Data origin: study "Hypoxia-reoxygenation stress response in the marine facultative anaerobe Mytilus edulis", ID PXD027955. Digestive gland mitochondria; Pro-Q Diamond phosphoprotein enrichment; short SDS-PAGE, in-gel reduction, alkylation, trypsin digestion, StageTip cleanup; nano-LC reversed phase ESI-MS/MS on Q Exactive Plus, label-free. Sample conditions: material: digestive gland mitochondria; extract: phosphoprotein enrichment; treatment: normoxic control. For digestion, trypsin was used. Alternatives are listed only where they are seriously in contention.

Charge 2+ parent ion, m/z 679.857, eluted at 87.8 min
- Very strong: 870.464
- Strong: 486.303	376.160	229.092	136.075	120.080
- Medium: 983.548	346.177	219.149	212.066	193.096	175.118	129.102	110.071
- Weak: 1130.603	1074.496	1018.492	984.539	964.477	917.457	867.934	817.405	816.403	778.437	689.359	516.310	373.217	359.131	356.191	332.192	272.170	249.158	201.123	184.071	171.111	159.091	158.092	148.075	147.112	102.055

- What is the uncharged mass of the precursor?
  1357.699 Da = 2 × (m/z − 1.00728).

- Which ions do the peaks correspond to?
  120.080 → Imm-F
158.092 → y1-NH3+
175.118 → y1+
212.066 → b2-NH3+
229.092 → b2+
356.191 → y3-NH3+
359.131 → b3-NH3+
373.217 → y3+
376.160 → b3+
486.303 → y4+
870.464 → y8+
983.548 → y9+

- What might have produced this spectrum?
  - NNFLPTADLPTR (secure)

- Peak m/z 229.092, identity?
  Ion: b2+. m/z: 229.092. Corresponds to the first 2 residues (NN), charge 1+.

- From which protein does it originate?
  ubiquitinyl hydrolase 1 (MEDL_16829, A0A8S3R4V8), residues 1132 to 1143.

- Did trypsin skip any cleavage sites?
  No missed cleavages.